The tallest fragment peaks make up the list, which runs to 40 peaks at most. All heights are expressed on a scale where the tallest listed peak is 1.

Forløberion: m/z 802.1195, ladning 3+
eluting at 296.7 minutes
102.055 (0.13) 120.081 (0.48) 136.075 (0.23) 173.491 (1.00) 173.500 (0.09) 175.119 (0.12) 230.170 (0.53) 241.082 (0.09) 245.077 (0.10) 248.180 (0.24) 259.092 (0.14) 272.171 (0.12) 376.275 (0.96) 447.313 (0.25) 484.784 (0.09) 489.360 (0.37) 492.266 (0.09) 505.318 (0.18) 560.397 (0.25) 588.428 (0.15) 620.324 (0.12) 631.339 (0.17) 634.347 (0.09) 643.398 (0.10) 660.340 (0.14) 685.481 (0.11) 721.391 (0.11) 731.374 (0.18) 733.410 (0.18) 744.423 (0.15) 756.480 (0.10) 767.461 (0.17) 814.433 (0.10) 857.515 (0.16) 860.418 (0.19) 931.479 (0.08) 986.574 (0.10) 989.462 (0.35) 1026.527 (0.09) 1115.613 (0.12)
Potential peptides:
* (+229.16)-VK(+72.02)NLTEEMAGLDEIIAK(+229.16) (prob. 0.75)
* another sequence or form (prob. 0.25)
Fragment ions: {"immonium E": 102.055, "cleaved tag": 230.170, "y1": 376.275, "y2": 447.313, "b6-H2O(2+)": 484.784, "y3": 560.397, "b3": 643.398, "b4": 756.480, "b6": 986.574, "b7": 1115.613}

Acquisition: The sample was prepared from Sus scrofa domesticus. Experimental condition: strain: Large White; material: myocardial tissue. Cleavage enzyme: trypsin. Run on Orbitrap Fusion, fragmented with HCD.